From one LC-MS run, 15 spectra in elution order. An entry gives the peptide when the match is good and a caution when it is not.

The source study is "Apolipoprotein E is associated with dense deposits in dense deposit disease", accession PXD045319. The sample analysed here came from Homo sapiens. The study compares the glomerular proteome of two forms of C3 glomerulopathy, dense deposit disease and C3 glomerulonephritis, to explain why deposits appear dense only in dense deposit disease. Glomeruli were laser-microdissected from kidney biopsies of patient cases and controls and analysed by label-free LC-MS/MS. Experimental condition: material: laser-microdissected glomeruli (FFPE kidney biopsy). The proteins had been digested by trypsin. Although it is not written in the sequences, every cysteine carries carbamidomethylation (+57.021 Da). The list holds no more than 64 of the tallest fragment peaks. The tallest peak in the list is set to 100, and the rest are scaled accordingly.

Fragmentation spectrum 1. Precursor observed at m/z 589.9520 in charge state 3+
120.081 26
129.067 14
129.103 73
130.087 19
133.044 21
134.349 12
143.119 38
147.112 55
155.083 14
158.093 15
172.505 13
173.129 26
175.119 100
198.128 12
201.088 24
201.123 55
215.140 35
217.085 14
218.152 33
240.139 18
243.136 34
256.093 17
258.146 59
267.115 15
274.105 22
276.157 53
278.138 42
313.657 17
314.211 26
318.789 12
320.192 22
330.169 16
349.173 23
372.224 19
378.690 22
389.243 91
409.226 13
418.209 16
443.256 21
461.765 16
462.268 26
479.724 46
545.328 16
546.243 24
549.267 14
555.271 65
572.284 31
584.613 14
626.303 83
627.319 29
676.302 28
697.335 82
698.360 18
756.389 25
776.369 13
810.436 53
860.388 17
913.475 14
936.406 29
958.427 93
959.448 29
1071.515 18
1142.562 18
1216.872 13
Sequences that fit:
#1 K(+14.02)HEAFESDLAAHQDR, probability 70%
#2 KHE(+14.02)AFESDLAAHQDR, probability 15%
#3 something unlisted, probability 15%
Precursor neutral mass: 1766.834 Da
Fragment ions (first sequence): {"y1": 175.12, "b8": 958.43, "y5": 626.30, "y6": 697.34, "y4": 555.27, "y7": 810.44, "b8++": 479.72, "y4++": 278.14, "b5": 627.32, "imm(F)": 120.08, "y6++": 349.17, "b6++": 378.69, "b10": 1142.56, "b9": 1071.52, "y5++": 313.66, "y3": 418.21, "y1-NH3": 158.09, "b3": 409.23}

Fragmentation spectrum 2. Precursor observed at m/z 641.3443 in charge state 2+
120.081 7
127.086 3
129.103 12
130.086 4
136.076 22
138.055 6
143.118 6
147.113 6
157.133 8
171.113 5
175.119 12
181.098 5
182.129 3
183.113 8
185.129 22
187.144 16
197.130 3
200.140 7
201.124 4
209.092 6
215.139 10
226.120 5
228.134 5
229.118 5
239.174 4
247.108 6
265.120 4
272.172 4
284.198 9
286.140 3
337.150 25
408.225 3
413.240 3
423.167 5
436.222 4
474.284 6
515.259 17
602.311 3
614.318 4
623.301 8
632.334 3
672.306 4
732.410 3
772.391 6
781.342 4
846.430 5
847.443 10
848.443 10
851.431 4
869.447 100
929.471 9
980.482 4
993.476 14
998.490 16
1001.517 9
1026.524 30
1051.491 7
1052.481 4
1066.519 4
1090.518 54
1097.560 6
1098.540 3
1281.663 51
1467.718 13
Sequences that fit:
#1 IAVQ(+0.98)PGTVGPQ(+0.98)GR, probability 99%
Intensity explained: 32%
Backbone bonds with an ion: 7 of 12
Precursor neutral mass: 1280.674 Da
Fragment ions: {"y9": 869.45, "b2": 185.13, "y5": 515.26, "y10": 998.49, "y1": 175.12, "b3": 284.20, "a2": 157.13, "y11": 1097.56, "y8": 772.39, "y9-H2O": 851.43, "y10-H2O": 980.48, "y6": 614.32, "b4": 413.24, "precursor-H2O++": 632.33}

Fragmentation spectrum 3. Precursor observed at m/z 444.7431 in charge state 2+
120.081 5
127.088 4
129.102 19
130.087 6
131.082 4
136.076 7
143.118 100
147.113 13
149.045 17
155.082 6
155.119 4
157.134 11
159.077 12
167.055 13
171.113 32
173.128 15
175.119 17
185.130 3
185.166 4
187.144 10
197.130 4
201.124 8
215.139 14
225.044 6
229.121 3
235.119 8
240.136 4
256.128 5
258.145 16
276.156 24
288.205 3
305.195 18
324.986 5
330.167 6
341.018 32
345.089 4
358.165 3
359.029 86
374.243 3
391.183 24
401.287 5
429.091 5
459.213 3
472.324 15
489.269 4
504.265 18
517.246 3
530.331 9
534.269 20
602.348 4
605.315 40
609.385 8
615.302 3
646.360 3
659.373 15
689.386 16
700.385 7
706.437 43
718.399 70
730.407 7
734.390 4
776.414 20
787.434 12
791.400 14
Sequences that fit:
#1 TGAQ(+0.98)ELLR, probability 90%
Intensity explained: 9%
Backbone bonds with an ion: 7 of 7
Precursor neutral mass: 887.472 Da
Fragment ions: {"y1": 175.12, "y5": 659.37, "b2": 159.08, "y7": 787.43, "y4": 530.33, "y6": 730.41, "y3": 401.29, "a2": 131.08, "y2": 288.21}

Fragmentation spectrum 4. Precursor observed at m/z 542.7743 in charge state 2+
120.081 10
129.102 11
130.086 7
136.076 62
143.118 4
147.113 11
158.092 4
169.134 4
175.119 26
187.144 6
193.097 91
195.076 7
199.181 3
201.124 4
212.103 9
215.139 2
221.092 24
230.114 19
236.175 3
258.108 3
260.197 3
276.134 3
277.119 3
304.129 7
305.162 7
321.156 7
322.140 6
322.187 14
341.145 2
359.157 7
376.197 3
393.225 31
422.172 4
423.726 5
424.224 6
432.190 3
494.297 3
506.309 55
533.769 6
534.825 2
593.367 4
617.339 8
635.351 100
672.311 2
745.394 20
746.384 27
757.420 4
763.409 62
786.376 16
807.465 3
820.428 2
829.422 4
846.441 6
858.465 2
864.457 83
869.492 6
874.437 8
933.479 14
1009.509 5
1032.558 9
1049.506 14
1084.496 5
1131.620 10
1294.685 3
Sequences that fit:
#1 GYTQQ(+0.98)LAFR, probability 99%
Intensity explained: 76%
Backbone bonds with an ion: 7 of 8
Precursor neutral mass: 1083.534 Da
Fragment ions: {"y5": 635.35, "a2": 193.10, "y7": 864.46, "y6": 763.41, "imm(Y)": 136.08, "y4": 506.31, "y3": 393.23, "y6-NH3": 746.38, "y1": 175.12, "b2": 221.09, "internal-TQ": 230.11, "y2": 322.19, "imm(F)": 120.08, "internal-TQ-H2O": 212.10, "b3-H2O": 304.13, "y2-NH3": 305.16, "internal-TQQ(+0.98)": 359.16, "y7-H2O": 846.44, "y7-NH3++": 424.22, "b3": 322.14, "precursor-H2O++": 533.77, "y7-H2O++": 423.73, "y8-H2O": 1009.51, "y1-NH3": 158.09, "y3-NH3": 376.20, "internal-QQ(+0.98)": 258.11, "b4-H2O": 432.19, "internal-TQQ(+0.98)-H2O": 341.15}

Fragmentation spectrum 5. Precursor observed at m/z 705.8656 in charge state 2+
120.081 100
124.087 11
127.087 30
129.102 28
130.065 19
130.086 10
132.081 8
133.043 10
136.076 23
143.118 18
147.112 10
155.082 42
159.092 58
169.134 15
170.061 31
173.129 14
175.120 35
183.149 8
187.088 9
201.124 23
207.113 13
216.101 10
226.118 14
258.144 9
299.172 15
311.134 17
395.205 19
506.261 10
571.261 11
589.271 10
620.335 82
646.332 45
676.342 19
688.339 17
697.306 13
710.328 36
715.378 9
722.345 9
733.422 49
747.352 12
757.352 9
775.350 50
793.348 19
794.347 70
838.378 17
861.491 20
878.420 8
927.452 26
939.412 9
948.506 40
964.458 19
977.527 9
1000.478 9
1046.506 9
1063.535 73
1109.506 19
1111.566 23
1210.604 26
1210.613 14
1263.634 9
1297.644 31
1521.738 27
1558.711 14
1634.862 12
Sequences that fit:
#1 ISFDSQISTTK(+27.99)R, probability 90%
Intensity explained: 34%
Backbone bonds with an ion: 9 of 11
Precursor neutral mass: 1409.717 Da
Fragment ions: {"imm(F)": 120.08, "y5": 620.34, "y9": 1063.54, "y6": 733.42, "y8": 948.51, "y1": 175.12, "y11": 1297.64, "y10": 1210.60, "b2": 201.12, "y7": 861.49, "a2": 173.13, "y9-NH3": 1046.51, "b8": 878.42}

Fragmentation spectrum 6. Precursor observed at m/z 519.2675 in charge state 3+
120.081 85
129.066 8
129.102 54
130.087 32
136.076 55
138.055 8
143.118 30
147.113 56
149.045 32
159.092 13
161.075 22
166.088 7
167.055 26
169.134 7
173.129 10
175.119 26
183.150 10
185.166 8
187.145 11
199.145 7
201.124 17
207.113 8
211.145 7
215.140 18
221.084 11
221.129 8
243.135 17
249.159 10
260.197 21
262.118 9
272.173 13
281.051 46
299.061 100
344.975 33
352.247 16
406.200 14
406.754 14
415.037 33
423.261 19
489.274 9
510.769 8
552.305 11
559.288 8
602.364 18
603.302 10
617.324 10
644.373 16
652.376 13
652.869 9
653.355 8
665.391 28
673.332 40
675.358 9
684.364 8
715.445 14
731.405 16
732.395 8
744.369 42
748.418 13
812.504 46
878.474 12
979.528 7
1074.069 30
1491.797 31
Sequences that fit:
#1 GMLK(+14.02)DNAM(+15.99)LEYLK, probability 70%
#2 GMLKD(+14.02)NAM(+15.99)LEYLK, probability 15%
Precursor neutral mass: 1554.781 Da
Fragment ions (first sequence): {"y1": 147.11, "imm(Y)": 136.08, "y1-H2O": 129.10, "b7": 744.37, "b6": 673.33, "y1-NH3": 130.09, "y5": 665.39, "a2": 161.08, "y2": 260.20, "y3": 423.26, "internal-LEY": 406.20, "y4": 552.31, "y11-H2O++": 675.36, "y11++": 684.36, "b5": 559.29}

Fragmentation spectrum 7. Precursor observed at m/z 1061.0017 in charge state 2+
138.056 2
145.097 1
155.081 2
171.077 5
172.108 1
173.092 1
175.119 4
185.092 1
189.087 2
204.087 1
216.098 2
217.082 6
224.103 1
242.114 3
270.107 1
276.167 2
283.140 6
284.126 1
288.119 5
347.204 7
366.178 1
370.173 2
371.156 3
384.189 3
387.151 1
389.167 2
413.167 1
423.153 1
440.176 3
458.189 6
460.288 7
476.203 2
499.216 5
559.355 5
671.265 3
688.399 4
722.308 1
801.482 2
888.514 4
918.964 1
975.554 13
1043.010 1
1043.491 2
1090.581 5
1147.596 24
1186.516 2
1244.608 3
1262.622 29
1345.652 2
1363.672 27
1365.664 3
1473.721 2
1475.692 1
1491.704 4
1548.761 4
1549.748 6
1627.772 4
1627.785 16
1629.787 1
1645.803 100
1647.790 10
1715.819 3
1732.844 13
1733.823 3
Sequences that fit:
#1 SQ(+0.98)ATSPGQTN(+0.98)GDSSLEVLATR, probability 98%
Intensity explained: 84%
Backbone bonds with an ion: 18 of 20
Precursor neutral mass: 2119.989 Da
Fragment ions: {"y16": 1645.80, "y12": 1262.62, "y13": 1363.67, "y11": 1147.60, "y16-H2O": 1627.79, "y17": 1732.84, "y9": 975.55, "y4": 460.29, "y3": 347.20, "b5-H2O": 458.19, "b2": 217.08, "internal-PGQ": 283.14, "internal-PGQTN(+0.98)": 499.22, "y10": 1090.58, "b3": 288.12, "y5": 559.36, "y6": 688.40, "y15": 1548.76, "y1": 175.12, "y8": 888.51, "y12-H2O": 1244.61, "b4-H2O": 371.16, "internal-SPG": 242.11, "y17-NH3": 1715.82, "internal-PGQT": 384.19, "y2": 276.17, "internal-SPGQ": 370.17, "y7": 801.48, "internal-PG": 155.08, "y14-H2O": 1473.72, "y13-H2O": 1345.65, "a2": 189.09, "b4": 389.17, "b5": 476.20, "b3-H2O": 270.11, "internal-SP": 185.09, "internal-AT": 173.09, "internal-SPG-H2O": 224.10, "internal-AT-CO": 145.10}

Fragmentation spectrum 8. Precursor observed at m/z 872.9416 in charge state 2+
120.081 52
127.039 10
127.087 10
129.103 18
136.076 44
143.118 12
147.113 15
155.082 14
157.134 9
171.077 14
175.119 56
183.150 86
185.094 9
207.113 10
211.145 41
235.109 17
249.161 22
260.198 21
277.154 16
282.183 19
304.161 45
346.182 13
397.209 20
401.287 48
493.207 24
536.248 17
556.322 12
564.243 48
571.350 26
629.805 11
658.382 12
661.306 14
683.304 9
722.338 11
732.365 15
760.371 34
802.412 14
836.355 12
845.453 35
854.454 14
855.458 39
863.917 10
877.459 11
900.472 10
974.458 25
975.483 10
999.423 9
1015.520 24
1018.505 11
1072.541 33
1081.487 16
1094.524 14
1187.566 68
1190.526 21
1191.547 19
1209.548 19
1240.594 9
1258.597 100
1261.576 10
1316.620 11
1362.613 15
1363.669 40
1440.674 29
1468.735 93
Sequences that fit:
#1 LYPIAN(+0.98)GN(+0.98)NQSPVDIK, probability 70%
#2 LYPIAN(+0.98)GNNQ(+0.98)SPVDIK, probability 15%
#3 LYPIAN(+0.98)GNN(+0.98)QSPVDIK, probability 15%
Precursor neutral mass: 1743.869 Da
Fragment ions (first sequence): {"y12": 1258.60, "y14": 1468.74, "y11": 1187.57, "imm(Y)": 136.08, "y10": 1072.54, "y5": 571.35, "y9": 1015.52, "a2": 249.16, "y2": 260.20, "internal-PIAN(+0.98)": 397.21, "internal-PIA": 282.18, "y1-H2O": 129.10, "b2": 277.15, "y1": 147.11, "y6": 658.38, "y12++": 629.81, "y8": 900.47, "y12-H2O": 1240.59}

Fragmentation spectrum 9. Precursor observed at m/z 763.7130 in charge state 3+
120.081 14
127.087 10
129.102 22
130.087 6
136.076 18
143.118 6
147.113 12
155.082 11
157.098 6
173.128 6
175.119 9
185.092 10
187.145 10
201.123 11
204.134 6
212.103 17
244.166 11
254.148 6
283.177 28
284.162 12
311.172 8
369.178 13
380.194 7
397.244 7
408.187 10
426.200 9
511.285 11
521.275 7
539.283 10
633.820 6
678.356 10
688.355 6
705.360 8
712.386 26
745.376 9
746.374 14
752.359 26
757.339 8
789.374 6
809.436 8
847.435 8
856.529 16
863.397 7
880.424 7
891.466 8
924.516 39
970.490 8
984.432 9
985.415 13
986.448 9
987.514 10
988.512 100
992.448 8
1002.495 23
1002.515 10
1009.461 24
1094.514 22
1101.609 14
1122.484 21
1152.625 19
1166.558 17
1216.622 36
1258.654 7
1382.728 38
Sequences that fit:
#1 SPVISIDPPSSTVQ(+0.98)QGQDASFK, probability 85%
#2 SPVISIDPPSSTVQQ(+0.98)GQDASFK, probability 5%
Intensity explained: 22%
Backbone bonds with an ion: 9 of 21
Precursor neutral mass: 2288.117 Da
Fragment ions (first sequence): {"b7": 712.39, "y7": 752.36, "y9": 1009.46, "y1-H2O": 129.10, "imm(F)": 120.08, "b3": 284.16, "y1": 147.11, "b2": 185.09, "b8": 809.44, "y9-NH3": 992.45, "b4": 397.24, "y8": 880.42, "y8-NH3": 863.40, "y15++": 789.37, "y1-NH3": 130.09, "a2": 157.10}

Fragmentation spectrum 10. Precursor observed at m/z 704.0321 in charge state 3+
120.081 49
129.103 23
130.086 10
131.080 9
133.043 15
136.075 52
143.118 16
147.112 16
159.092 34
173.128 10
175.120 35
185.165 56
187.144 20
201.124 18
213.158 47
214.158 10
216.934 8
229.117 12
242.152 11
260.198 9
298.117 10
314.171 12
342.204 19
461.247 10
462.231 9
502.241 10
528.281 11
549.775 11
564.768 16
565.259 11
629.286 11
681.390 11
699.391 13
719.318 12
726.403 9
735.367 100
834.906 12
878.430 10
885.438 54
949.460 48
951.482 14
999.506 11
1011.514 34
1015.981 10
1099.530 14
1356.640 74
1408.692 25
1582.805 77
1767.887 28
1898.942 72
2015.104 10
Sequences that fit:
#1 LVEWIIVQ(+0.98)CGPDVGRPDR, probability 98%
Intensity explained: 50%
Backbone bonds with an ion: 9 of 17
Precursor neutral mass: 2109.074 Da
Fragment ions: {"y13++": 735.37, "y14": 1582.81, "y12": 1356.64, "a2": 185.17, "y16++": 949.46, "b2": 213.16, "y1": 175.12, "imm(W)": 159.09, "b3": 342.20, "internal-VE-CO": 201.12, "y10++": 564.77, "imm(C(cam))": 133.04, "y9-NH3": 951.48, "y6": 699.39, "internal-VE": 229.12, "y11++": 629.29, "b4": 528.28, "y6-H2O": 681.39}

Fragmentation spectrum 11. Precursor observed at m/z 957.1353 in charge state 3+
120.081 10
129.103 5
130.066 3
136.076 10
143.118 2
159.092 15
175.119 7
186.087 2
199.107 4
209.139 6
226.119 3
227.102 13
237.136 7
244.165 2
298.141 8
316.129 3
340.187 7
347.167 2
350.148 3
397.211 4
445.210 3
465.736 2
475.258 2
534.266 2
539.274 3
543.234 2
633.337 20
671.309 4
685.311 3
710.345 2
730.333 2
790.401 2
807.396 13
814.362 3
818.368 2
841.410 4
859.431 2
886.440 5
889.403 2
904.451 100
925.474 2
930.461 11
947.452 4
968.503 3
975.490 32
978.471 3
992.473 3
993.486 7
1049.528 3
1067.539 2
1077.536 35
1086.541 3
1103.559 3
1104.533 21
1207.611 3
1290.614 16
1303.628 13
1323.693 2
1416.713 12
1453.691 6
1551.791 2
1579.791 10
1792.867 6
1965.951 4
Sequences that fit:
#1 HVPEAVPEAFPELYWQ(+0.98)APPSYLGDR, probability 99%
Intensity explained: 86%
Backbone bonds with an ion: 16 of 24
Precursor neutral mass: 2868.384 Da
Fragment ions: {"y8": 904.45, "b10": 1077.54, "y9": 975.49, "y10": 1104.53, "b6": 633.34, "y11": 1290.61, "imm(W)": 159.09, "b12": 1303.63, "y7": 807.40, "internal-PE": 227.10, "b13": 1416.71, "b9": 930.46, "b14": 1579.79, "imm(Y)": 136.08, "imm(F)": 120.08, "internal-PEA": 298.14, "b2": 237.14, "internal-PEL": 340.19, "y1": 175.12, "y15": 1792.87, "y12": 1453.69, "a2": 209.14, "y8-H2O": 886.44, "internal-VPEA": 397.21, "b8-H2O": 841.41, "b17": 1965.95, "internal-PE-CO": 199.11, "internal-YW": 350.15, "internal-PEAF": 445.21, "internal-WQ(+0.98)": 316.13, "b10++": 539.27, "b5": 534.27, "internal-PELYWQ(+0.98)": 818.37, "b8": 859.43, "a14": 1551.79, "b14++": 790.40, "b9++": 465.74, "y6": 710.35, "y3": 347.17}

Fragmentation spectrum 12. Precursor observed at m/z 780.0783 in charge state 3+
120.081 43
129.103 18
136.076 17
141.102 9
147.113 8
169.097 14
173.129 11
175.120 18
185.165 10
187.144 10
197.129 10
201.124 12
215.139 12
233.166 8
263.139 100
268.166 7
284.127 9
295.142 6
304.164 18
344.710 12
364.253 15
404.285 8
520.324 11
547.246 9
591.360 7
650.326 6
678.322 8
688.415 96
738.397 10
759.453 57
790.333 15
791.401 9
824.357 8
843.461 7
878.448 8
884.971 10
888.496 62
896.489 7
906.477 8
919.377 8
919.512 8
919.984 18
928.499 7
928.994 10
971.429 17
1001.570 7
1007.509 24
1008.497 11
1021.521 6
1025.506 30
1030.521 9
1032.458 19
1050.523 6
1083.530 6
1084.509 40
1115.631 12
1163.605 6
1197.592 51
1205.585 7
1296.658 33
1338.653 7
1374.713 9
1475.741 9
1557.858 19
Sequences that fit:
#1 ITYYHLSFPTNIQ(+0.98)APAVVFR, probability 99%
Intensity explained: 48%
Backbone bonds with an ion: 13 of 19
Precursor neutral mass: 2337.213 Da
Fragment ions: {"y6": 688.42, "y8": 888.50, "y7": 759.45, "imm(F)": 120.08, "b8": 1025.51, "b8-H2O": 1007.51, "y1": 175.12, "imm(Y)": 136.08, "internal-AP": 169.10, "b2": 215.14, "y6++": 344.71, "internal-LS": 201.12, "y10": 1115.63, "y4": 520.32, "internal-LS-CO": 173.13, "a2": 187.14, "b2-H2O": 197.13, "internal-AP-CO": 141.10, "b6": 791.40, "b5": 678.32, "b7": 878.45, "b10-H2O": 1205.59, "internal-PAV": 268.17, "y9": 1001.57, "y5": 591.36, "a5": 650.33}

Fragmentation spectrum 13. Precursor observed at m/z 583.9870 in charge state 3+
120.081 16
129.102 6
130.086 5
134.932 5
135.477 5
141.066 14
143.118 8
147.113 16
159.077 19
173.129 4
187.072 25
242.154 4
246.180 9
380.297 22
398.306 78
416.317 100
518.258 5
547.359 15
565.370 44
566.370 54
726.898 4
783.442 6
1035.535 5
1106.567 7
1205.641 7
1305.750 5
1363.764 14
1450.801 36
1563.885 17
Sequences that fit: unassigned
Precursor neutral mass: 1748.939 Da

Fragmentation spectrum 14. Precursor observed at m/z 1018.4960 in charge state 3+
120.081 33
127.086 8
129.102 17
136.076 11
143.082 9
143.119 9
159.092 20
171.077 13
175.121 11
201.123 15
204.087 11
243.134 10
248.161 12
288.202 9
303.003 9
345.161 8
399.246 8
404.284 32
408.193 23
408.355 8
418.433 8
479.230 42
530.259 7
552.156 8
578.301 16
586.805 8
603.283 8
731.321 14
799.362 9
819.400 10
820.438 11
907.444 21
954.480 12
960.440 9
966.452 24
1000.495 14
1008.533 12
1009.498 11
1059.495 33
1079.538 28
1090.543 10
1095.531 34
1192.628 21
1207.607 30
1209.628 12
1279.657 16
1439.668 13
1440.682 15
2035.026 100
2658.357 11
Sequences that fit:
#1 TEDSGLQTQVIAAATQCALSTSQ(+0.98)LVACTK, probability 85%
#2 something unlisted, probability 15%
Intensity explained: 34%
Backbone bonds with an ion: 12 of 28
Precursor neutral mass: 3052.466 Da
Fragment ions: {"y4": 479.23, "y10": 1095.53, "b10": 1059.50, "y3": 408.19, "y8": 907.44, "y1-H2O": 129.10, "y12": 1279.66, "y5": 578.30, "y13 iso1": 1440.68, "b7": 731.32, "y13": 1439.67, "y2": 248.16, "y7": 820.44, "b9": 960.44, "internal-CAL": 345.16}

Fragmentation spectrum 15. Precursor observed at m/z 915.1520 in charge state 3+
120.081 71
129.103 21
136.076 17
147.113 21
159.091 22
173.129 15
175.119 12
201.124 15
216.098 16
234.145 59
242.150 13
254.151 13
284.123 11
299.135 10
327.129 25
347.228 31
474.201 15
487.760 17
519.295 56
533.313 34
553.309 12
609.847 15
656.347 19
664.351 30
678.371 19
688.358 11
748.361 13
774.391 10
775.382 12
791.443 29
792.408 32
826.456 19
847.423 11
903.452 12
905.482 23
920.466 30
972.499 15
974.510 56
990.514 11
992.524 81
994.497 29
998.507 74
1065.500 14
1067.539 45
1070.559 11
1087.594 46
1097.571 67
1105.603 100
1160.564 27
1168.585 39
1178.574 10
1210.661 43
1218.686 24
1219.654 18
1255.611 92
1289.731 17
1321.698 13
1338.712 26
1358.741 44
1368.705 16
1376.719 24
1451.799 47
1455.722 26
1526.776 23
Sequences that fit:
#1 QSGAFLSTSEGLILQLVGDAVHPQFK selected as M+1, probability 90%
Intensity explained: 33%
Backbone bonds with an ion: 12 of 25
Precursor neutral mass: 2742.434 Da (M+1 peak)
Fragment ions: {"y9": 998.51, "imm(F)": 120.08, "y10": 1097.57, "y4": 519.30, "y13": 1451.80, "y11": 1210.66, "b12-H2O": 1160.56, "y12": 1338.71, "b4-NH3": 327.13, "y1-H2O": 129.10, "y1": 147.11, "y5": 656.35, "y7": 826.46, "b2": 216.10, "b5-NH3": 474.20, "b11": 1065.50, "y12-NH3": 1321.70, "b12": 1178.57, "b8-H2O": 774.39}